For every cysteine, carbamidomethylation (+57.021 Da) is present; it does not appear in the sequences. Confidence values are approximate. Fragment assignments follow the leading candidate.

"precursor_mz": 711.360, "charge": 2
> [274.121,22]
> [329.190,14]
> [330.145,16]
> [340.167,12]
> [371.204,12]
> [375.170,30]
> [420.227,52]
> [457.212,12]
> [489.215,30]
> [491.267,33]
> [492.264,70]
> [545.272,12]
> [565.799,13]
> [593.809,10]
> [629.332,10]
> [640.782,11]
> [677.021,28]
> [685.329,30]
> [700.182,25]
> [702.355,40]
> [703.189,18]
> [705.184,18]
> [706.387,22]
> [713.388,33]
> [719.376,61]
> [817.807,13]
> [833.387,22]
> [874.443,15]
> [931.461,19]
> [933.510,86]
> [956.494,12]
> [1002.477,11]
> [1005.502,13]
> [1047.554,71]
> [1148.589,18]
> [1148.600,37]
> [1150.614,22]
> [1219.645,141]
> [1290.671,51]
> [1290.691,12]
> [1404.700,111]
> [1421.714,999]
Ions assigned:
420.227 y3
491.267 y4
719.376 y6
933.510 y7
1047.554 y8
1148.600 y9
1219.645 y10
1290.671 y11
274.121 b3
375.170 b4
489.215 b5
931.461 b8
1002.477 b9
565.799 y9-H2O²⁺
685.329 b6-H2O
702.355 precursor-H2O²⁺
1421.714 precursor
Ranking:
1. MAATNK(+86.04)EVACLK (confidence 90%)
Mods: hydroxyisobutyrylation on K6
Chemical formula: C59H104N16O20S2
Theoretical neutral mass: 1420.7054 Da
Bond coverage: 8 of 11
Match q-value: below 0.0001
Source protein: Nuclear mitotic apparatus protein 1 (Numa1, E9Q7G0)
Protein positions: 896-907
Taxon: Mus musculus
Order taken from the database: E7-V8, C10-K12

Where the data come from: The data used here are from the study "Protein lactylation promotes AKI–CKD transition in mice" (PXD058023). Organism(s): Mus musculus. Recorded for this sample: material: kidney. The peptides result from digestion with trypsin. Measurements were performed with timsTOF Pro as the instrument. Processing: isotope clusters collapsed and converted to charge 1; other peaks left as measured.